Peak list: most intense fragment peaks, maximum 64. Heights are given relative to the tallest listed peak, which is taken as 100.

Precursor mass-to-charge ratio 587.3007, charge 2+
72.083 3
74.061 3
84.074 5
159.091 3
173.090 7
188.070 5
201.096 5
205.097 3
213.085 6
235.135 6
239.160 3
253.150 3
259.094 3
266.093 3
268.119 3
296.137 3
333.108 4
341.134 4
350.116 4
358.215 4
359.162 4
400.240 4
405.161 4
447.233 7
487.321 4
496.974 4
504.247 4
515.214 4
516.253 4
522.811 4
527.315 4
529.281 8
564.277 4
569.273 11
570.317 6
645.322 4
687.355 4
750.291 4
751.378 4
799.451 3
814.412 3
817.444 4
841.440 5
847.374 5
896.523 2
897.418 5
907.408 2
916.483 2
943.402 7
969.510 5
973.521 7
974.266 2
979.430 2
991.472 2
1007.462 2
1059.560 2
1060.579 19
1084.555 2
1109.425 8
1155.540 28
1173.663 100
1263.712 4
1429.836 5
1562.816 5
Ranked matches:
- AEGTGKTPVQW (confidence 90%)
Elemental formula: C52H80N14O17
Theoretical neutral mass: 1172.5826 Da
Error: +3.6 ppm
Bonds covered: 6 of 10
Protein's organism: Homo sapiens
Neutral mass: 1172.587 Da
Residues the ladder does not order: A1-E2, G5-T7, P8-V9
Peak labels: 72.083 -> immonium V, 74.061 -> immonium T, 159.091 -> immonium W, 173.090 -> a2+, 205.097 -> y1+, 359.162 -> b4+, 529.281 -> y4+, 645.322 -> b7+, 841.440 -> b9+, 916.483 -> y8+, 969.510 -> b10+, 973.521 -> y9+, 1084.555 -> y10-H2O+

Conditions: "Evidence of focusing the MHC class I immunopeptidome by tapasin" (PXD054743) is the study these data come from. Organism: Homo sapiens. Experimental condition: strain: LCL 721.220; material: B-lymphoblast cell line; genotype: HLA-B*44:05 with tapasin; extract: MHC class I immunoaffinity purified peptides, acid eluted; fraction: 4. These peptides were analyzed without prior protease digestion. Measurements were performed with TripleTOF 5600 as the instrument.